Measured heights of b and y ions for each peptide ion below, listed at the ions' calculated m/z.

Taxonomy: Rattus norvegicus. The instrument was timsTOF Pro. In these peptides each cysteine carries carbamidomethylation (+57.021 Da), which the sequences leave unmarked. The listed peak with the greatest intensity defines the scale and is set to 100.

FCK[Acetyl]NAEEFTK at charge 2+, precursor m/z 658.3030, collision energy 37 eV
<pre>
  248.160[49] = y(2)
  308.106[73] = b(2)
  395.229[59] = y(3)
  478.212[70] = b(3)
  524.271[51] = y(4)
  592.255[46] = b(4)
  653.314[33] = y(5)
  663.292[41] = b(5)
  724.351[56] = y(6)
  792.334[14] = b(6)
  838.394[100] = y(7)
  921.377[60] = b(7)
  1008.500[76] = y(8)
  1168.530[6] = y(9)
</pre>

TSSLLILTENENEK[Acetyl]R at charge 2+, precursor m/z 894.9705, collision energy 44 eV
<pre>
  389.203[45] = b(4)
  474.267[29] = y(3)
  502.287[42] = b(5)
  588.310[20] = y(4)
  615.371[100] = b(6)
  728.455[37] = b(7)
  829.503[27] = b(8)
  831.396[43] = y(6)
  960.438[23] = y(7)
  1061.486[27] = y(8)
  1174.570[35] = y(9)
  1287.654[11] = y(10)
  1513.822[35] = y(12)
</pre>

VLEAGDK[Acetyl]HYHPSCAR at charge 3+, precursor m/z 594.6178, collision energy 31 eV
<pre>
  295.639[60] = y(5)^2
  342.202[35] = b(3)
  413.239[20] = b(4)
  445.701[31] = y(7)^2
  493.219[27] = y(4)
  514.230[34] = y(8)^2
  590.271[77] = y(5)
  596.791[29] = b(10)^2
  599.283[62] = y(9)^2
  656.796[36] = y(10)^2
  685.307[38] = y(11)^2
  720.826[100] = y(12)^2
  727.330[28] = y(6)
  785.347[88] = y(13)^2
  841.889[52] = y(14)^2
  890.394[57] = y(7)
  892.452[31] = b(8)
  1027.453[22] = y(8)
</pre>

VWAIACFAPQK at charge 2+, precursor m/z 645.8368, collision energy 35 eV
<pre>
  286.155[66] = b(2)
  357.192[57] = b(3)
  372.224[47] = y(3)
  443.261[66] = y(4)
  750.360[84] = y(6)
  821.397[100] = y(7)
  934.482[68] = y(8)
  1005.519[31] = y(9)
</pre>